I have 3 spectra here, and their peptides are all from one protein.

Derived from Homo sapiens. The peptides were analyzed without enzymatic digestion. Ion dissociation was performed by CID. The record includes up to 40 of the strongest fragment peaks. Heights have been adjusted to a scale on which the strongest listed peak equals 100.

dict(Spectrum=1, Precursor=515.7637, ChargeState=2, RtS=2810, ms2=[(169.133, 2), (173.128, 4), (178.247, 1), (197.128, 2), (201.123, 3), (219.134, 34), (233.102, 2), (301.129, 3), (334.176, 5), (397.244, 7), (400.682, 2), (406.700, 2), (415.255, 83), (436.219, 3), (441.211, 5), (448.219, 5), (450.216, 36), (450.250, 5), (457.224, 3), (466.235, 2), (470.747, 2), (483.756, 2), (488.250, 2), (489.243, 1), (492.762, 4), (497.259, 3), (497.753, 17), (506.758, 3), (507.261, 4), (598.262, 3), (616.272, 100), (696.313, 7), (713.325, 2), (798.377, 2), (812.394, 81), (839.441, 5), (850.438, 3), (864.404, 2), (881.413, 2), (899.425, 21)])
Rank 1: YHSEVPVSL
ID confidence: 0.99
Fragment assignments: 616.272 [b5] | 415.255 [y4] | 812.394 [b7] | 450.216 [b8^2+] | 219.134 [y2] | 899.425 [b8] | 397.244 [y4-18] | 441.211 [b8-18^2+] | 598.262 [b5-18] | 506.758 [prec-18^2+] | 201.123 [y2-18] | 301.129 [b2] | 881.413 [b8-18] | 406.700 [b7^2+] | 713.325 [b6] | 197.128 [int(VP)] | 169.133 [int(VP-28)]

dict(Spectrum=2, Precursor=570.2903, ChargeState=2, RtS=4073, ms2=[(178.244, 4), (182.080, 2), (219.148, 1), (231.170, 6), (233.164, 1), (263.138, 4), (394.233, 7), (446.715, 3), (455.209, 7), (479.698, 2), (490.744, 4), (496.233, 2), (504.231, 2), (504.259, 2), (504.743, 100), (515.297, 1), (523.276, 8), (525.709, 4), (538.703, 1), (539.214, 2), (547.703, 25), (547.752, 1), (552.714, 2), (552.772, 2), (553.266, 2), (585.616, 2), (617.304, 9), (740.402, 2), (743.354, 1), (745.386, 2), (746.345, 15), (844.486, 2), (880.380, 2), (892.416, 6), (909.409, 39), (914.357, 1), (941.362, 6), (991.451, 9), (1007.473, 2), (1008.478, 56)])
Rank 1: FLNNQEYVL
ID confidence: 0.99
Fragment assignments: 1008.478 [b8] | 909.409 [b7] | 746.345 [b6] | 617.304 [b5] | 991.451 [b8-17] | 523.276 [y4] | 394.233 [y3] | 231.170 [y2] | 263.138 [int(YV)] | 233.164 [a2]

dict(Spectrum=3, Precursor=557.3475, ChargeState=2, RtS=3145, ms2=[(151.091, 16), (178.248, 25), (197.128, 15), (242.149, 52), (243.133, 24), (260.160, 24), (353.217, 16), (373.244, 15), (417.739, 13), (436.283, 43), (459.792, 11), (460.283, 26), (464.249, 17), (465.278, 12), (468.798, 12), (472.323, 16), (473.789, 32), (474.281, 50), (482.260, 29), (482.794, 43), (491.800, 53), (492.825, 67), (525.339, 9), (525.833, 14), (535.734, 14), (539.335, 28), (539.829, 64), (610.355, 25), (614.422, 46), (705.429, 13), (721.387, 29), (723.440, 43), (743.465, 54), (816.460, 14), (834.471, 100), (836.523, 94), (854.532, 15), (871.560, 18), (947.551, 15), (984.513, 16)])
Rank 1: EIKEKLLQL
ID confidence: 0.99
Fragment assignments: 836.523 [b7-18] | 492.825 [y8^2+] | 743.465 [y6] | 491.800 [b8^2+] | 242.149 [y2-18] | 614.422 [y5] | 482.794 [b8-18^2+] | 436.283 [y7^2+] | 723.440 [b6-18] | 482.260 [b4-18] | 610.355 [b5-18] | 260.160 [y2] | 243.133 [b2] | 871.560 [y7] | 353.217 [b3-18] | 373.244 [y3] | 854.532 [b7]

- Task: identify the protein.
  Spectrin beta chain, non-erythrocytic 1 (SPTBN1, Q01082).